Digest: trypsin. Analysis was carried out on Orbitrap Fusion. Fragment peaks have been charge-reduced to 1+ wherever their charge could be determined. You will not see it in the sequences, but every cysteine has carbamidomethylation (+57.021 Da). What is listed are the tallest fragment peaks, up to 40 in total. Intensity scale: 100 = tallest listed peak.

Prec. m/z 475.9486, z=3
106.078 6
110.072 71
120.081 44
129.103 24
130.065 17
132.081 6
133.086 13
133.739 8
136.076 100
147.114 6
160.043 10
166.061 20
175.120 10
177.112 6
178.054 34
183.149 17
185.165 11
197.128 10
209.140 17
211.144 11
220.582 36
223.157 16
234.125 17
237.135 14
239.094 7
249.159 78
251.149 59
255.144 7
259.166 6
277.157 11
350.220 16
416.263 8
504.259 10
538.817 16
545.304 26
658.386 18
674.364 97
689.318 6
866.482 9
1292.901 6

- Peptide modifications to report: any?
  None.

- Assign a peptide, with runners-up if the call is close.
  * LHVPIAHIEAGLR [very high]

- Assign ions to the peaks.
  imm(H) (110.072); y1 (175.120); a2 (223.157); b2 (251.149); b3 (350.220); y4 (416.263); y10++ (538.817); y5 (545.304); y6 (658.386); y8 (866.482)

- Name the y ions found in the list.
  y1, y4, y5, y6, y8 and y10.

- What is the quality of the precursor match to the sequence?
  By calculation the m/z is 475.9490, which means an error of -0.9 ppm.

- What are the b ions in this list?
  b2 and b3.

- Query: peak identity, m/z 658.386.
  It is y6 at m/z 658.386: the last 6 residues (IEAGLR), charge 1+.